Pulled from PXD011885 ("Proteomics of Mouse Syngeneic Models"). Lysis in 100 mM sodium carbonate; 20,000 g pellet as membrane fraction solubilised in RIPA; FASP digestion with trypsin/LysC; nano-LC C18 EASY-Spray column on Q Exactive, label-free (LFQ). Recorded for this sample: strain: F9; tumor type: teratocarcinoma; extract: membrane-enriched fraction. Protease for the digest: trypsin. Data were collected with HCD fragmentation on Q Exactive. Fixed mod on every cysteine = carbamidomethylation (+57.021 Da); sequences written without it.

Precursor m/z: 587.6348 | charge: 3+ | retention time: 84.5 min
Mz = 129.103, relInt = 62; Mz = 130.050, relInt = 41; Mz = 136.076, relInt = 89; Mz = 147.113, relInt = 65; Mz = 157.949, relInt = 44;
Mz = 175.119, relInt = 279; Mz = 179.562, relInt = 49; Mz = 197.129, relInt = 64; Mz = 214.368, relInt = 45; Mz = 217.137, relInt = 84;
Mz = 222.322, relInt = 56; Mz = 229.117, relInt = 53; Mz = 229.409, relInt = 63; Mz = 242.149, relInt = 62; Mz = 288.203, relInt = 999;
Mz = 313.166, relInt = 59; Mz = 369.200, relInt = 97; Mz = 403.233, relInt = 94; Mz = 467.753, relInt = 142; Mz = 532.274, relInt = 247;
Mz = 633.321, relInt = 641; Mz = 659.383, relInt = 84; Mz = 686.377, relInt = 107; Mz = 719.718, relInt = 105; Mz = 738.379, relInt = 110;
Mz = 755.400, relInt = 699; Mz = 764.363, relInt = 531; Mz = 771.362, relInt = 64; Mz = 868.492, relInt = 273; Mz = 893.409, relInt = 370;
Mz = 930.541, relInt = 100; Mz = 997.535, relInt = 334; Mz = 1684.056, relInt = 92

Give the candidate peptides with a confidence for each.
QLRVEELEMTEDIR
Confidence: 99%
Close rivals: n/a

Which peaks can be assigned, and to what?
175.119 y1; 229.117 internal VE; 242.149 b2; 288.203 y2; 369.200 b6-H2O++; 403.233 y3; 532.274 y4; 633.321 y5; 738.379 b6-NH3; 755.400 b6; 764.363 y6; 868.492 b7; 893.409 y7; 997.535 b8

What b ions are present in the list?
b2, b6, b7 and b8.

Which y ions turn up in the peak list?
y1, y2, y3, y4, y5, y6 and y7.

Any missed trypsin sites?
Yes, 1; the enzyme did not cut after R3.

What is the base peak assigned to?
It is y2 at m/z 288.203: the last 2 residues (IR), charge 1+.